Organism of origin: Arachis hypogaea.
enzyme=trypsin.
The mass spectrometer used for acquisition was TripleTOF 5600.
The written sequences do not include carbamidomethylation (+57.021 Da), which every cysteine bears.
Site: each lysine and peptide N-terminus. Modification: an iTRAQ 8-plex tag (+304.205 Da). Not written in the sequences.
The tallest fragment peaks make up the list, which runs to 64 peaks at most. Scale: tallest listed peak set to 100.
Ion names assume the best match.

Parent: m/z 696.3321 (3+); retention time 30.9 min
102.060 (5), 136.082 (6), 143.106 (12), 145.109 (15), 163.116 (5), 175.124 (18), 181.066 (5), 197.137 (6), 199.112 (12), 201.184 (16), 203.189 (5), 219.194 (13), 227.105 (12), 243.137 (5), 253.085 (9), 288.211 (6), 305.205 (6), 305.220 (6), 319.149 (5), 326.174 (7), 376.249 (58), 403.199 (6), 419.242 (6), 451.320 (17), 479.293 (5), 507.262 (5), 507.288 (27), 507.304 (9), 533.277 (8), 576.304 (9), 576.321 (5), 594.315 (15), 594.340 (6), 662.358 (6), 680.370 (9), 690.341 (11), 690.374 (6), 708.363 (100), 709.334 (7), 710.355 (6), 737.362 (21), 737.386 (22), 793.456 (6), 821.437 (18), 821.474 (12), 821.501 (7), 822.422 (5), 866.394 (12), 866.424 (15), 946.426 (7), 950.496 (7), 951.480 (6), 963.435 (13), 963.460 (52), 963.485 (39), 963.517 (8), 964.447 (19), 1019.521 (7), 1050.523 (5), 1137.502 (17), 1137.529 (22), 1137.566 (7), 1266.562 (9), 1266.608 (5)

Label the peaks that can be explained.
708.363 -> b4+; 376.249 -> b1+; 963.460 -> y8+; 507.288 -> b2+; 1137.529 -> y10+; 737.386 -> y6+; 821.437 -> b5+; 866.424 -> y7+; 594.315 -> b3+; 690.341 -> y12++; 680.370 -> a4+; 576.304 -> b3-H2O+; 1266.562 -> y11+; 533.277 -> y4+; 950.496 -> b6+; 1019.521 -> b7-H2O+; 793.456 -> a5+; 419.242 -> y3+; 479.293 -> a2+; 1050.523 -> y9+

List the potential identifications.
AMSNIESSPEGFNMLR (0.99)